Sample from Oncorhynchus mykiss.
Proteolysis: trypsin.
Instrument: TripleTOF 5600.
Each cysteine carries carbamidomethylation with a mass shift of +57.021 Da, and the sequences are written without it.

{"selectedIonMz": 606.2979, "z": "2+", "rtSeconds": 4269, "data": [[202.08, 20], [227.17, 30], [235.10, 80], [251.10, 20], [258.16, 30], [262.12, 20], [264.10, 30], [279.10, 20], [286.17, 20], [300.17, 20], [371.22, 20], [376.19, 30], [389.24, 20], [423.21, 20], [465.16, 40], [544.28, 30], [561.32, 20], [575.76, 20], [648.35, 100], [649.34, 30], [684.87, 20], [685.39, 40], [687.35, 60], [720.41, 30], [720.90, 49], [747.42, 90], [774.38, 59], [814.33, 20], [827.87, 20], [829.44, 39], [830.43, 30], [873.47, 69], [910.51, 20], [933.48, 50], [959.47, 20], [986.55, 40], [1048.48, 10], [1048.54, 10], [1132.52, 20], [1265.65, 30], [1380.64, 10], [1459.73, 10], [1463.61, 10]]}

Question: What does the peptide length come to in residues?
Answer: Residues: 9.

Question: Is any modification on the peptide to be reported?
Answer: No.

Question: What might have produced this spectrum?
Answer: YDWVSWSIR - 0.99

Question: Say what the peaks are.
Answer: 279.10 b2+, 544.28 y4-NH3+, 561.32 y4+, 648.35 y5+, 747.42 y6+, 933.48 y7+, 1048.54 y8+